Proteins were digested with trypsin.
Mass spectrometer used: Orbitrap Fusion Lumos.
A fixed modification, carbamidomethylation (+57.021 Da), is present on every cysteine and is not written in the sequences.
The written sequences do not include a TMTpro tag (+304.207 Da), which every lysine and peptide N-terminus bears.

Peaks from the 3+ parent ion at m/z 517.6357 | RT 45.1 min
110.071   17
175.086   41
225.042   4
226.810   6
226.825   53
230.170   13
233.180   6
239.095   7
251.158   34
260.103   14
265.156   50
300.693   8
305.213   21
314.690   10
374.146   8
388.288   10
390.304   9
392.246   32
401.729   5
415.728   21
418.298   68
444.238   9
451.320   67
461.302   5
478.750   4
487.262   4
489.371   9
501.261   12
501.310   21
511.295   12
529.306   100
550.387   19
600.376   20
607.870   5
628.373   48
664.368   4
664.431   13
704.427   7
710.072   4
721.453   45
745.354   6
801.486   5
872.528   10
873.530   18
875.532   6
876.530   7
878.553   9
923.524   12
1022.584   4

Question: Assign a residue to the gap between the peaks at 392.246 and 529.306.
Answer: It works out to 137.060, which fits histidine (H) (residue mass 137.059).

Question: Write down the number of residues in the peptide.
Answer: 8 residues in total.

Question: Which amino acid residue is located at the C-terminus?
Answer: Lysine [K].

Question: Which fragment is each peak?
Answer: 451.32 is y(1) +K | 550.39 is y(2) +V | 664.43 is y(3) +N | 721.45 is y(4) +G | 923.52 is y(5) +W[+15.9949] | 392.25 is b(1) +S | 529.31 is b(2) +H | 265.16 is b(2) 2+ | 628.37 is b(3) +V | 314.69 is b(3) 2+ | 415.73 is b(4) 2+ +W[+15.9949] | 444.24 is b(5) 2+ +G | 501.26 is b(6) 2+ +N | 704.43 is y(4)-NH3 | 511.30 is b(2)-H2O | 501.31 is a(2) | 600.38 is a(3) | 260.10 is internal-W[+15.9949]G | 374.15 is internal-W[+15.9949]GN | 110.07 is Imm-H | 305.21 is whole tag

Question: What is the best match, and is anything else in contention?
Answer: {"SHVW[+15.9949]GNVK": 0.90}

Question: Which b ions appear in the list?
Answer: b1, b2, b3, b4, b5 and b6.

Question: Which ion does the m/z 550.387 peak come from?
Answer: m/z 550.387: y(2), the last 2 residues (VK), charge 1+.